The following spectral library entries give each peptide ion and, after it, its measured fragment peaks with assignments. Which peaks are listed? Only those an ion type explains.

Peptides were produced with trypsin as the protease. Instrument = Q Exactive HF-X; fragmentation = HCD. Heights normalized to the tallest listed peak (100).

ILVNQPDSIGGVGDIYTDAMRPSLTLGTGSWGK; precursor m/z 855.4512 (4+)
970.994 (100) = y(18)++; 1113.563 (70) = y(21)++; 889.460 (54) = y(17)++; 568.352 (28) = b(5)
227.178 (25) = b(2); 1094.598 (23) = b(11); 1027.535 (21) = y(19)++; 1220.123 (20) = y(24)++
781.424 (19) = y(15)++; 838.935 (19) = y(16)++; 692.347 (19) = y(7); 136.077 (19) = immonium Y
1085.048 (16) = y(20)++; 199.183 (15) = a(2); 867.468 (14) = b(8); 1365.715 (13) = b(14)
1203.651 (11) = y(12); 129.104 (11) = y(1)-H2O; 201.126 (10) = internal SI; 204.136 (10) = y(2)
1099.565 (10) = b(21)-H2O++; 534.277 (9) = y(5); 849.452 (9) = b(8)-H2O; 963.531 (9) = b(9)-NH3
1105.040 (8) = y(21)-NH3++; 1104.559 (8) = y(21)-H2O++; 390.218 (8) = y(3); 961.978 (8) = y(18)-H2O++
635.324 (7) = y(6); 551.326 (7) = b(5)-NH3; 746.405 (7) = y(14)++ iso1; 745.901 (7) = y(14)++
455.265 (7) = internal LVNQ; 243.112 (7) = internal NQ; 229.120 (7) = internal DI; 272.128 (7) = internal VGD
214.121 (7) = internal VN
Conf.: 0.99

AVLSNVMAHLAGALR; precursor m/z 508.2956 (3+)
143.120 (100) = a(2); 676.886 (47) = y(13)++; 171.115 (46) = b(2); 620.343 (42) = y(12)++
939.532 (30) = y(9); 808.490 (30) = y(8); 737.453 (26) = y(7); 487.305 (23) = y(5)
600.391 (22) = y(6); 576.827 (20) = y(11)++; 202.085 (14) = internal SN; 470.270 (13) = y(9)++
301.154 (12) = internal SNV; 416.267 (11) = y(4); 369.228 (10) = y(7)++; 315.170 (10) = internal LSN
519.805 (10) = y(10)++; 175.121 (8) = y(1); 201.126 (7) = internal LS; 414.241 (6) = internal VLSN
186.126 (6) = internal NV-CO; 404.747 (6) = y(8)++; 110.073 (5) = immonium H; 173.131 (5) = internal LS-CO
185.168 (5) = internal VL-CO; 214.122 (5) = internal NV; 284.201 (5) = b(3); 1038.597 (5) = y(10)
297.160 (4) = internal LSN-H2O; 668.381 (4) = y(13)-H2O++ iso1; 611.337 (4) = y(12)-H2O++; 667.874 (4) = y(13)-H2O++
209.107 (2) = internal AH; 340.148 (2) = internal MAH; 104.055 (2) = immonium M; 1152.649 (2) = y(11)
345.165 (2) = internal NVM; 213.163 (2) = internal VL; 432.196 (2) = internal SNVM
Conf.: 0.99